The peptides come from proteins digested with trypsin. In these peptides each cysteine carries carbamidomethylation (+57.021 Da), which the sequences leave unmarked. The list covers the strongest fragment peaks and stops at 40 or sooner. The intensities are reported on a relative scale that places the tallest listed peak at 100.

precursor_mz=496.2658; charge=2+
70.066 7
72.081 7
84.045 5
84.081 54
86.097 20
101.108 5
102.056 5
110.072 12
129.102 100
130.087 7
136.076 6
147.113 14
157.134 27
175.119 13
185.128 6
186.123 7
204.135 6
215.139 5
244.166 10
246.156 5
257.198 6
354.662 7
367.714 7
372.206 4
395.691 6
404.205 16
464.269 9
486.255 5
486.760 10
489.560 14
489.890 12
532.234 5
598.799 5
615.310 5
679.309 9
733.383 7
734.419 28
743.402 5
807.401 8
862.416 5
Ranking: {"ALKDM(ox)VNGK": "99%"}
Modifications: oxidation on M5 | Theoretical neutral mass: 990.5168 Da | Precursor error: +0.2 ppm | Residues the ladder does not order: A1-L2, D4-N7
Fragment assignments: 72.081 immonium V | 84.081 immonium K-NH3 | 86.097 immonium L/I | 101.108 immonium K | 129.102 y1-H2O+ | 130.087 y1-NH3+ | 147.113 y1+ | 157.134 a2+ | 185.128 b2+ | 186.123 y2-H2O+ | 204.135 y2+ | 372.206 y7-CH4SO++ | 395.691 y7-NH3++ | 404.205 y7++ | 464.269 prec-CH4SO++ | 615.310 y6-CH4SO+ | 679.309 y6+ | 743.402 y7-CH4SO+ | 807.401 y7+